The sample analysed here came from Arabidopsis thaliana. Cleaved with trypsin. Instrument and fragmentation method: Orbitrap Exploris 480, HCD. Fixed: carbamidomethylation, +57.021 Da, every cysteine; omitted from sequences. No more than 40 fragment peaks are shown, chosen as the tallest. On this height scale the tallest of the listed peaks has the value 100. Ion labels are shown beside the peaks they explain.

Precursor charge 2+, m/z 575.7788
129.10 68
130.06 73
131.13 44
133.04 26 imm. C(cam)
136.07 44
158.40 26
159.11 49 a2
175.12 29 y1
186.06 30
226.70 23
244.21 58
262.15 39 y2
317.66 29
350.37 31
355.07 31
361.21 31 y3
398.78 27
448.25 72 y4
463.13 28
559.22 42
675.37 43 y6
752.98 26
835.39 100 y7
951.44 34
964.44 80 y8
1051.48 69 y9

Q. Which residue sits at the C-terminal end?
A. R, arginine.

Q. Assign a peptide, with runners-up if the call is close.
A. VSECNLSVSR 99%

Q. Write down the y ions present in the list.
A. y1, y2, y3, y4, y6, y7, y8 and y9.

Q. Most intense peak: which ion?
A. The identity of the m/z 835.39 peak is y7: the last 7 residues (CNLSVSR), charge 1+.

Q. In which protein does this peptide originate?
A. 16S rRNA processing protein RimM family (C24_LOCUS24707, A0A5S9YCN4), residues 361 to 370; the same sequence is also encoded elsewhere (other genes: 3).

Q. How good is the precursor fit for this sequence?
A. Referenced to the computed m/z of 575.7797, the error is -1.5 ppm.